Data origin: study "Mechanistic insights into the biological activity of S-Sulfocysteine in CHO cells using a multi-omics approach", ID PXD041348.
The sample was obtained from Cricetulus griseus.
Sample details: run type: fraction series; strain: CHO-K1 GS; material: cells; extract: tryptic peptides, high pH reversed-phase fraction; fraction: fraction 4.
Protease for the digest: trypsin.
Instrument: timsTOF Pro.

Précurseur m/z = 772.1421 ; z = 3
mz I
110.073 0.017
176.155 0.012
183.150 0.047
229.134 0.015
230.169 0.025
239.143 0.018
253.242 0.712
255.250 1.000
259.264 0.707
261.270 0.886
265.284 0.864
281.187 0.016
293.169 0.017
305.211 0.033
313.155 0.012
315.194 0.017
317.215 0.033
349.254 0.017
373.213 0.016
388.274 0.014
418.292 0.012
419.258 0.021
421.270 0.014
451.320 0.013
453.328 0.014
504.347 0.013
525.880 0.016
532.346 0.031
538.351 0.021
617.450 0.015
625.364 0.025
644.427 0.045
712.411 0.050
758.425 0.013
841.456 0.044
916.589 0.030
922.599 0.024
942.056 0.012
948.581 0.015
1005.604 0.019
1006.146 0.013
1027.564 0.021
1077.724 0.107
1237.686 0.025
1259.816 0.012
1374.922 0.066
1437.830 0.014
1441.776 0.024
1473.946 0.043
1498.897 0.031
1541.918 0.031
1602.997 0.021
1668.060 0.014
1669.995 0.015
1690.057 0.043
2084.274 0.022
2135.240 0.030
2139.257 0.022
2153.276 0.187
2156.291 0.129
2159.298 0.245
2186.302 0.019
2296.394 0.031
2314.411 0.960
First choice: (+304.21)-NLLK(+304.21)PISVESSSK(+304.21)
Confidence in the match: 0.90
Alternatives: none found
Formula: C85[13C]21H183N19[15N]6O30
Calculated mass: 2313.4089 Da
Mass error: -1.9 ppm
Share of listed intensity explained: 23%
Bond coverage: 11 of 12
Protein: Calcyclin-binding protein (Cacybp, A0A8C2MRA1)
Protein positions: 132-144
Neutral mass: 2313.404 Da
Fragment annotation: 451.320: y1 +K(+304.21); 538.351: y2 +S; 712.411: y4 +SS; 841.456: y5 +E; 1027.564: y7 +SV; 1237.686: y9 +PI; 1669.995: y10 +K(+304.21); 948.581: y12 2+ +LL; 419.258: b1 +(+304.21)-N; 532.346: b2 +L; 1077.724: b4 +LK(+304.21); 644.427: b6 2+ +PI; 1374.922: b7 +S; 1473.946: b8 +V; 1602.997: b9 +E; 1690.057: b10 +S; 504.347: a2; 2314.411: parent; 305.211: cleaved tag